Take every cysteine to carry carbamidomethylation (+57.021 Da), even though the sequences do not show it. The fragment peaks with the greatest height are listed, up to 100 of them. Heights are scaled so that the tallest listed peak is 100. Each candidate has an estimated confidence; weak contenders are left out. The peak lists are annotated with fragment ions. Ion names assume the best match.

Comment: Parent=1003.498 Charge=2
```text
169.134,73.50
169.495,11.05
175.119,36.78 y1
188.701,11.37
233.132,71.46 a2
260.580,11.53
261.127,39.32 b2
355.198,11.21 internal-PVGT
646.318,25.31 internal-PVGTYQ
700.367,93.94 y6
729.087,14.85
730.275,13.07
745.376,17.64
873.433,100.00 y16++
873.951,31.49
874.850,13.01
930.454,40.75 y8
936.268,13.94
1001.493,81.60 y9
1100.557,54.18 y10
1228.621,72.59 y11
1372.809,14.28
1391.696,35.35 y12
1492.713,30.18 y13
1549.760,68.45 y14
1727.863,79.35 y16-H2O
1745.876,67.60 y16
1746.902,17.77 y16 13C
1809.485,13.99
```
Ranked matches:
* M[Oxidation]LPVGTYQVATEPLGEER: secure, 99%
Elemental formula: C87H140N22O30S
Theoretical neutral mass: 2004.9826 Da
Stretches of unproven order: M1-L2, P3-V4, T11-E12, P13-E17

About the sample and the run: Species of origin: Pseudomonas aeruginosa BWHPSA046. Conditions of this sample: strain: PAO1; material: total cell lysate; extract: streptavidin enrichment of desthiobiotin-clicked proteins. Peptides were generated by digestion with trypsin. Mass spectrometer used: Q Exactive Plus. Where isotope peaks gave a fragment's charge, it was converted to its singly charged m/z.